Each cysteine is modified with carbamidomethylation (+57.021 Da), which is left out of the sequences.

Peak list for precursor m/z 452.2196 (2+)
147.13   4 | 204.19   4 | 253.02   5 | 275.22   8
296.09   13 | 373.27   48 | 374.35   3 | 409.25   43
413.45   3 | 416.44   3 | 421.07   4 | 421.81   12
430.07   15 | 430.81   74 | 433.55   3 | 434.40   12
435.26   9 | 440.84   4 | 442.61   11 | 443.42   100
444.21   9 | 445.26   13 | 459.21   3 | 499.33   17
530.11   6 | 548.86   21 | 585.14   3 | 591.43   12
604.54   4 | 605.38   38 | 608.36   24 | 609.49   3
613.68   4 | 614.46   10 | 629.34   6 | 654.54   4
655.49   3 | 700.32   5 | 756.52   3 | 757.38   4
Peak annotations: {"y1": 147.13, "y2": 204.19, "y3": 275.22, "y5": 445.26, "y6": 608.36, "y7²⁺": 373.27, "b2": 296.09, "b3": 459.21, "b4": 530.11, "b5": 629.34, "b6": 700.32, "b7": 757.38, "y6-NH3": 591.43, "prec-H2O²⁺": 443.42, "y6 13C": 609.49}
Peptide candidates:
1. (carb)-DHYAVAGK | 80%
Observed mass: 902.425 Da

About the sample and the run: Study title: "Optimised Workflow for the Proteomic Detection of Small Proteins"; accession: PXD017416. Material from Bacillus subtilis subsp. subtilis str. 168 was analysed. Sample details: strain: 168 trp+; material: cells; extract: Lys-C digest; method: LTQ Orbitrap Elite, CID. The data were collected using CID fragmentation. The fragment scans are low resolution (about ±0.5 m/z).